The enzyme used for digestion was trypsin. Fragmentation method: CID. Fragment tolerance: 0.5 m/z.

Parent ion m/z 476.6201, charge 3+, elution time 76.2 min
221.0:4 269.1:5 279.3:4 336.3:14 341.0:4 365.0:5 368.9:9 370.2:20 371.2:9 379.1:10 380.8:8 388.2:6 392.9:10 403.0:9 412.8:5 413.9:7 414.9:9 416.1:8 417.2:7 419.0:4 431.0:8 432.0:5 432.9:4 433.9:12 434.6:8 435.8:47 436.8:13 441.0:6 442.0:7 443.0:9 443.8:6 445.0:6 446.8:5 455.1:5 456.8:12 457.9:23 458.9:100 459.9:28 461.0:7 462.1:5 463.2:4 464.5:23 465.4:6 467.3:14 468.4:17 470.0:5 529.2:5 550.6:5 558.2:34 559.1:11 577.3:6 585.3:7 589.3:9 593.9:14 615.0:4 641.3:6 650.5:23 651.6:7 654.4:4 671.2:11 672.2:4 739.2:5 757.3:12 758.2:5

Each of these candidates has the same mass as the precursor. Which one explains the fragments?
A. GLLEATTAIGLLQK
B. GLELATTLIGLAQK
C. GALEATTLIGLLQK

Answer C: GALEATTLIGLLQK. Count of matched b and y ions: 8 for A, 3 for B and 13 for C.

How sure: 99%
Annotation: {"y6++": 336.3, "y3-H2O+ or b8-H2O++": 370.2, "b8++": 379.1, "y3+": 388.2, "y7++": 392.9, "b9++": 435.8, "b5+": 442.0, "b10++": 464.5, "y10++": 529.2, "y5+": 558.2, "y5+ isotope": 559.1, "y11++": 593.9, "y12++": 650.5, "y6+": 671.2, "y6+ isotope": 672.2, "b8+": 757.3, "b8+ isotope": 758.2}